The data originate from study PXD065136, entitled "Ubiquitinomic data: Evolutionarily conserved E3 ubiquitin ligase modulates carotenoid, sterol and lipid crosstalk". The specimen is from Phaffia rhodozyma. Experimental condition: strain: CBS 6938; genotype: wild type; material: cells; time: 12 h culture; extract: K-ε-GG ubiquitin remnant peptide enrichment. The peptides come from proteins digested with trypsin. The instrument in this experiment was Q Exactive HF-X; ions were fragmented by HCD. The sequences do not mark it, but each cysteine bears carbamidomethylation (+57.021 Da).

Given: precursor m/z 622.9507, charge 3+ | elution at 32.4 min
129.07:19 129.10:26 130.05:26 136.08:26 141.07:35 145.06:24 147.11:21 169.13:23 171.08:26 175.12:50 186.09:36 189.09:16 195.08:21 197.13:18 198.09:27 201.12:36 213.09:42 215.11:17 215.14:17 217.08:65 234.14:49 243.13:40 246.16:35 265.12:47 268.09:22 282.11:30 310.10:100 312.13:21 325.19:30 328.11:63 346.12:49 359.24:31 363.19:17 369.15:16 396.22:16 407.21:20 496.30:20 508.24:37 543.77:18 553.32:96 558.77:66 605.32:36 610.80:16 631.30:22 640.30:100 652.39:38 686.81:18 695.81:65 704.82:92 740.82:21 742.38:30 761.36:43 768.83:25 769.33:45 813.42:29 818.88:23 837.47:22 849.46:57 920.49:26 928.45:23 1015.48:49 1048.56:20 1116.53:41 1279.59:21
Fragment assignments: 147.11 -> y1, 234.14 -> y2, 363.19 -> y3, 605.32 -> y4, 742.38 -> y5, 813.42 -> y6, 407.21 -> y6^2, 928.45 -> y7, 1015.48 -> y8, 508.24 -> y8^2, 1116.53 -> y9, 558.77 -> y9^2, 1279.59 -> y10, 640.30 -> y10^2, 704.82 -> y11^2, 761.36 -> y12^2, 818.88 -> y13^2, 130.05 -> b1, 346.12 -> b3, 129.10 -> y1-H2O, 631.30 -> y10-H2O^2, 695.81 -> y11-H2O^2, 213.09 -> b2-H2O, 328.11 -> b3-H2O, 171.08 -> int. TS-H2O, 189.09 -> int. TS, 215.14 -> int. IE-CO, 217.08 -> int. TD, 243.13 -> int. IE, 265.12 -> int. YT, 136.08 -> Imm-Y
Putative peptide: (ac)-STDIEYTSDAHK(gg)ESK 99%
Molecular formula: C77H119N21O33; Monoisotopic mass: 1865.8279 Da; Error: +1.3 ppm; Explained intensity: 54%; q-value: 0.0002; Taxon: Phaffia rhodozyma; Observed mass: 1865.830 Da; Residues whose order the peaks leave open: none